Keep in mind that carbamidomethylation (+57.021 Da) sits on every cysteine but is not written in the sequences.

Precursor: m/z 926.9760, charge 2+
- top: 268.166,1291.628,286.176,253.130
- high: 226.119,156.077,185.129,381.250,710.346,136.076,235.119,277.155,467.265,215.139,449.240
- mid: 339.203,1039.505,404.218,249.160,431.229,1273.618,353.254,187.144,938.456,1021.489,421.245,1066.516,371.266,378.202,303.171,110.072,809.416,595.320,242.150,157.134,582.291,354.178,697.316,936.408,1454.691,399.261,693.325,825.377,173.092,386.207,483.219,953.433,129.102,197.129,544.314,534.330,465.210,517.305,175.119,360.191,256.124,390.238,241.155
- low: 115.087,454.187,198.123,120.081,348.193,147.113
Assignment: IATLYPQLQQDVETPH (99%)
PTMs: none
Chemical formula: C83H129N21O27
Calculated monoisotopic mass: 1851.9367 Da
Mass error: +0.4 ppm
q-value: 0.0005
Assignments: immonium H (110.07), immonium Y (136.08), y1+ (156.08), a2+ (157.13), internal-AT (173.09), b2+ (185.13), internal-TL-CO (187.14), internal-TL-H2O (197.13), internal-PQ-CO (198.12), internal-TL (215.14), internal-PQ (226.12), y2-H2O+ (235.12), internal-QL (242.15), internal-LY-CO (249.16), y2+ (253.13), b3-H2O+ (268.17), internal-LY (277.16), b3+ (286.18), internal-PQL (339.20), y3+ (354.18), internal-TLY-H2O (360.19), a4+ (371.27), internal-TLY (378.20), b4-H2O+ (381.25), b4+ (399.26), internal-ATLY (449.24), y4-H2O+ (465.21), internal-PQLQ (467.27), y4+ (483.22), b5-H2O+ (544.31), y5+ (582.29), internal-PQLQQ (595.32), y6+ (697.32), internal-PQLQQD (710.35), y7+ (825.38), y8-NH3+ (936.41), y8+ (953.43), y9+ (1066.52), y11-H2O+ (1273.62), y11+ (1291.63), y12+ (1454.69)

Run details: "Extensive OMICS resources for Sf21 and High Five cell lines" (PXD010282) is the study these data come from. Species listed for the study: Spodoptera frugiperda and Trichoplusia ni. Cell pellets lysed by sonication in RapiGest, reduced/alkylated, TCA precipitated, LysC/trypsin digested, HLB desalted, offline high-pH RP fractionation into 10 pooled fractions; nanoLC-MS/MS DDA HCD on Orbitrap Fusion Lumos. Sample details: strain: Sf21; material: cells; extract: tryptic peptides, high pH reversed-phase prefractionated; method: MaxQuant Andromeda peak list, HCD FTMS. Enzyme: trypsin. The peak lists were processed by MaxQuant, which moves fragments of known charge to their 1+ m/z.